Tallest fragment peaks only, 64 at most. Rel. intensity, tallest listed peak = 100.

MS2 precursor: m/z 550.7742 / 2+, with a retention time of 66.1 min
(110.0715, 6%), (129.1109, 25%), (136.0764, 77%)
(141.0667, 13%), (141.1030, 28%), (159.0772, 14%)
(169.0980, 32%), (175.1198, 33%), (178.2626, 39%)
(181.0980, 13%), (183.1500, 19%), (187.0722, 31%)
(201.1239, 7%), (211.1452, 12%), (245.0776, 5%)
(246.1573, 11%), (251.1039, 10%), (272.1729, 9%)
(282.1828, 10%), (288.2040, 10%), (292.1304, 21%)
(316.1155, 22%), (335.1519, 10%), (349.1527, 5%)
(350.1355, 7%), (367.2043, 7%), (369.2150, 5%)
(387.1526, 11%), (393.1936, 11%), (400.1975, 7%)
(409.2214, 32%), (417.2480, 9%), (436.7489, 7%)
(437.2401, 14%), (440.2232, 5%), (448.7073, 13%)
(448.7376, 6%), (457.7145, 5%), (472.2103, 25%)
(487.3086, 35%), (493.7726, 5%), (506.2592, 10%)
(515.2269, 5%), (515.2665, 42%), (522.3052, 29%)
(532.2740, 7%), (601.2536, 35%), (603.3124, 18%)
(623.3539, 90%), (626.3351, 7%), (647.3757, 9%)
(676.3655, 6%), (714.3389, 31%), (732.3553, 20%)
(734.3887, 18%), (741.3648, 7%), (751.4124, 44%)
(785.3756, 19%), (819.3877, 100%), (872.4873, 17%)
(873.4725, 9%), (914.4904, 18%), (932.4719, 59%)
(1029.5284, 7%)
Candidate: ADYQTIYAR - 99%
Mods: none | Formula: C49H73N13O16 | Theoretical neutral mass: 1099.5298 Da | Precursor error: +3.7 ppm | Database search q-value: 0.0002 | Protein: S-adenosylmethionine:tRNA ribosyltransferase-isomerase (queA, Q2K8D6) | Taxon: Rhizobium etli | Precursor neutral mass: 1099.534 Da
Matched peaks: y5 = 623.3539, Imm-Y = 136.0764, y6 = 751.4124, y1 = 175.1198, y3 = 409.2214, b2 = 187.0722, y4 = 522.3052, y6-17 = 734.3887, a2 = 159.0772, y2 = 246.1573, b3 = 350.1355, y6-18^2 = 367.2043, y7-18^2 = 448.7376
Probable co-eluting peptide: APLSEADIER (2+), giving b2 = 169.0980, b3 = 282.1828, b4 = 369.2150, y3 = 417.2480, y4 = 532.2740, y5 = 603.3124, y6 = 732.3553, y7 = 819.3877, y8 = 932.4719, y9 = 1029.5284

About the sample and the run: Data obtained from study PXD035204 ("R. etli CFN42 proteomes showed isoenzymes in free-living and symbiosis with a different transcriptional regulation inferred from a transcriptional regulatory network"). Sample: Rhizobium etli CFN 42. Conditions of this sample: strain: CFN42; material: bacteroids from root nodules; setting: symbiosis with Phaseolus vulgaris; time: 18 days post-inoculation. Proteins were proteolysed with trypsin. Measured on LTQ (HCD).